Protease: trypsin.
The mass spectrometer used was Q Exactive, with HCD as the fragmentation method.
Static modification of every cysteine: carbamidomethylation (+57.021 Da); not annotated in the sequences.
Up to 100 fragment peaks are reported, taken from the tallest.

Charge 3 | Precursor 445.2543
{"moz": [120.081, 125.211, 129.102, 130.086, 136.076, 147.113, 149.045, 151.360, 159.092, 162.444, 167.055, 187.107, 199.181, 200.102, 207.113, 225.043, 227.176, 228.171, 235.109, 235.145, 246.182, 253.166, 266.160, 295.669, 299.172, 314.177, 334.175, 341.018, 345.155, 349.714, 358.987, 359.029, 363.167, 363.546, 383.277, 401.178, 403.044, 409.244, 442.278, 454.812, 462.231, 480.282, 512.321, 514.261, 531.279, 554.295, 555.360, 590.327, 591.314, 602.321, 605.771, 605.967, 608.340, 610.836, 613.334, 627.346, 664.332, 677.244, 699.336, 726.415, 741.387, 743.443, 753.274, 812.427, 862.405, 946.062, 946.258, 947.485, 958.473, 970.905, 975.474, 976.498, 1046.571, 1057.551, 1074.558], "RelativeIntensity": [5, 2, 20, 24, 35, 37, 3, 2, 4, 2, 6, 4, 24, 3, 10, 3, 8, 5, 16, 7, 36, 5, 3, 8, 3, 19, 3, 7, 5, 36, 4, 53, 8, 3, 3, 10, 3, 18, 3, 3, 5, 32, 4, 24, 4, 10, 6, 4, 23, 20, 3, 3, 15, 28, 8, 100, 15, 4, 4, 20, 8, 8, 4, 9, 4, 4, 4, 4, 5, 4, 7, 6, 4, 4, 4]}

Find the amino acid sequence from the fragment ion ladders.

For precursor m/z 445.2543 and charge 3+: neutral mass 1332.741 Da.

For the y series, read from the C-terminus and start from water plus a proton (19.018):
y1 147.113: +128.095 = K
y2 246.182: +99.069 = V
y3 409.244: +163.062 = Y
y4 480.282: +71.038 = A
y5 608.340: +128.058 = Q
Mass difference, last y ion to MH+: 725.41 = a gap (residues unknown)

The b series goes from the N-terminus, and its starting value is a proton (1.007):
b2 227.176: +226.169 = a mass that would fit L/I + L/I
b3 383.277: +156.101 = R
b4 512.321: +129.044 = E
b5 627.346: +115.025 = D
b6 726.415: +99.069 = V

Sequence with mass gaps: {226.169}REDVQAYVK.

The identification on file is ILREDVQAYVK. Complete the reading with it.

The gap of 226.169 is IL, calculated 226.168.
Total: 1332.740 Da calculated, 1332.741 Da from the precursor.

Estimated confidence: confident
What each peak is:
129.102: y1-H2O
130.086: y1-NH3
136.076: imm Y
147.113: y1
199.181: a2
200.102: internal QA
207.113: internal AY-CO
227.176: b2
228.171: y2-H2O
235.109: internal AY
246.182: y2
299.172: internal VQA
314.177: b5(2+)
334.175: internal AYV
363.167: internal QAY
383.277: b3
401.178: internal RED
409.244: y3
480.282: y4
512.321: b4
514.261: internal LRED
554.295: y9(2+)
591.314: y5-NH3
602.321: y10-NH3(2+)
608.340: y5
610.836: y10(2+)
627.346: b5
726.415: b6